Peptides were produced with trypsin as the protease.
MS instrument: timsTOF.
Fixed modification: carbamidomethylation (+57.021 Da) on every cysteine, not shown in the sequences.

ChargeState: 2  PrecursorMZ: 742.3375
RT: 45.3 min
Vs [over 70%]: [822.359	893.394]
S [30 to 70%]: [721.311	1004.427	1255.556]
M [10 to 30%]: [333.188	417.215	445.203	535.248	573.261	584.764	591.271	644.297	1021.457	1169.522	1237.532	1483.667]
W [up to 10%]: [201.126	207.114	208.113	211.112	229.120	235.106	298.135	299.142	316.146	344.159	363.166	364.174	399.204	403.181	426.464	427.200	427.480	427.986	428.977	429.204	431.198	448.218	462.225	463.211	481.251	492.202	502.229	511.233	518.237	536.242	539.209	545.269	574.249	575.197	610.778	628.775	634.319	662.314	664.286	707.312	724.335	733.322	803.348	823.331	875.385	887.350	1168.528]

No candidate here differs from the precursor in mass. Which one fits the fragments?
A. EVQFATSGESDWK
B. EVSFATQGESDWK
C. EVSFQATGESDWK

Choice C, EVSFQATGESDWK.

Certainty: confident
Marked peaks: 333.188 is y2 | 448.218 is y3 | 535.248 is y4 | 664.286 is y5 | 721.311 is y6 | 822.359 is y7 | 893.394 is y8 | 1021.457 is y9 | 511.233 is y9^2+ | 1168.528 is y10 | 584.764 is y10^2+ | 1255.556 is y11 | 229.120 is b2 | 316.146 is b3 | 463.211 is b4 | 591.271 is b5 | 662.314 is b6 | 431.198 is y3-17 | 875.385 is y8-18 | 1004.427 is y9-17 | 502.229 is y9-18^2+ | 1237.532 is y11-18 | 211.112 is b2-18 | 298.135 is b3-18 | 445.203 is b4-18 | 573.261 is b5-18 | 574.249 is b5-17 | 644.297 is b6-18 | 803.348 is b8-17 | 201.126 is a2 | 634.319 is a6 | 733.322 is parent-18^2+ | 1483.667 is parent | 235.106 is internal-SF | 363.166 is internal-SFQ